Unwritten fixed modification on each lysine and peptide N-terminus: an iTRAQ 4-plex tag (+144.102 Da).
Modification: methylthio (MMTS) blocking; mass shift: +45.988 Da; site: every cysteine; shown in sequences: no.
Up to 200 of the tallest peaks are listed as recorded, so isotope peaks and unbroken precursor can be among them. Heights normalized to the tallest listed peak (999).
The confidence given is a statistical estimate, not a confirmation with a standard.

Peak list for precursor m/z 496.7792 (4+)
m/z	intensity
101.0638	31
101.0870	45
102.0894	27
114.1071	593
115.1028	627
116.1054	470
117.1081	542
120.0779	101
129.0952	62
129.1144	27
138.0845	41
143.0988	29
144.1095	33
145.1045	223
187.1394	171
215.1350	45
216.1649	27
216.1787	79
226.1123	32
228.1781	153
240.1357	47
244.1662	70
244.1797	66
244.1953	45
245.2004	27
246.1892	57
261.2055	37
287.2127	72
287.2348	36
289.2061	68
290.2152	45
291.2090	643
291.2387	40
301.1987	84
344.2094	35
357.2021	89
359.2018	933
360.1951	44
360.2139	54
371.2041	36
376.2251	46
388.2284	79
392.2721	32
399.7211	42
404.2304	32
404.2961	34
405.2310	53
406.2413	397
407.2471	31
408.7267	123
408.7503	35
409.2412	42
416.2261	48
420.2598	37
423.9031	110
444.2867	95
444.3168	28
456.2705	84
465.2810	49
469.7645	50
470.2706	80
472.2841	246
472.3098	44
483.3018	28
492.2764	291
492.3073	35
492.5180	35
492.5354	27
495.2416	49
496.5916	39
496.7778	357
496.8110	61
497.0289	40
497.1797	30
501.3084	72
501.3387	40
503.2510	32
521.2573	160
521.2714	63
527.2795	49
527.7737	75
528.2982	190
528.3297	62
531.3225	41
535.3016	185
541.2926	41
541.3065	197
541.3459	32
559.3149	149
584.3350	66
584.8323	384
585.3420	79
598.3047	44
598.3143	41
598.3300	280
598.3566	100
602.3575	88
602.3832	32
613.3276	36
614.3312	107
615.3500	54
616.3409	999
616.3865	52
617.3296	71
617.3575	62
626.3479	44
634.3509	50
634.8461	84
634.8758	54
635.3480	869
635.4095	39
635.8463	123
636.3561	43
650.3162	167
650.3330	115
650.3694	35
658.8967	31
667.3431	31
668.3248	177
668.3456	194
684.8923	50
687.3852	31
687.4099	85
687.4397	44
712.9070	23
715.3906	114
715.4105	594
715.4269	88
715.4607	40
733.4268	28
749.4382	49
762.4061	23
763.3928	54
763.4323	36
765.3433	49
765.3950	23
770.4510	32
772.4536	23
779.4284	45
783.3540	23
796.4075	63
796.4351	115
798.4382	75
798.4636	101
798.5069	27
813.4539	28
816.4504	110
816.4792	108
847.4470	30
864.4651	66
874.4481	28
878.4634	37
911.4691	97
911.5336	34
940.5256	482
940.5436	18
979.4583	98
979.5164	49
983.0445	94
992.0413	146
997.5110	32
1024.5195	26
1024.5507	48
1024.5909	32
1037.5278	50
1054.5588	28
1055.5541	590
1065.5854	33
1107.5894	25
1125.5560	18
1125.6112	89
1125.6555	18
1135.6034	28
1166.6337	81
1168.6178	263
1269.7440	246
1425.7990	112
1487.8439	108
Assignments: 114.1071 is reporter ion, 115.1028 is reporter ion, 116.1054 is reporter ion, 117.1081 is reporter ion, 120.0779 is F immonium, 216.1787 is a1, 244.1797 is b1, 291.2090 is y1, 359.2018 is b2, 388.2284 is y2-H2O, 406.2413 is y2, 407.2471 is y2 isotope, 423.9031 is y8 3+, 444.2867 is a3, 472.2841 is b3, 492.2764 is parent-H2O 4+, 492.5180 is parent-NH3 4+, 496.7778 is parent 4+, 497.0289 is parent 4+ isotope, 503.2510 is y3-H2O, 521.2714 is y3, 531.3225 is a4, 535.3016 is int DKF, 541.3065 is b4-H2O, 559.3149 is b4, 584.8323 is y7 2+, 598.3300 is b5-H2O, 616.3409 is b5, 626.3479 is y8-H2O 2+, 635.3480 is y8 2+, 635.8463 is y8 2+ isotope, 650.3330 is y4-H2O, 650.3694 is b10-NH3 2+, 658.8967 is b10 2+, 668.3456 is y4, 684.8923 is y9 2+, 687.4099 is a6, 715.4105 is b6, 798.4382 is b7-H2O, 813.4539 is y12 2+, 816.4504 is b7, 847.4470 is b13 2+, 911.5336 is b8-H2O, 940.5256 is y5, 1055.5541 is y6, 1425.7990 is y10
Peptide: VDISGVTLDKFDDK, probability 0.99
Modifications: only the fixed ones
Molecular formula: C80[13C]9H146N19[15N]3O28
Calculated monoisotopic mass: 1983.0890 Da
Matched intensity: 59%
Backbone bonds with an ion: 13 of 13
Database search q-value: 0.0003
Observed mass: 1983.088 Da
Order taken from the database: none

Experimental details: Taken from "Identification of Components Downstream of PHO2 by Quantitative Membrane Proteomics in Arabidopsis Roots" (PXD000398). Source organism: Arabidopsis thaliana. Root membrane proteins were digested with trypsin, labelled with iTRAQ 4-plex and fractionated by SCX. LC-MS/MS ran on a Waters Q-TOF Premier (replicate 1) or an AB SCIEX TripleTOF 5600 (replicates 2 and 3). Sample details: material: root; fraction: SCX fraction 48. Digestion: trypsin. Which instrument? TripleTOF 5600.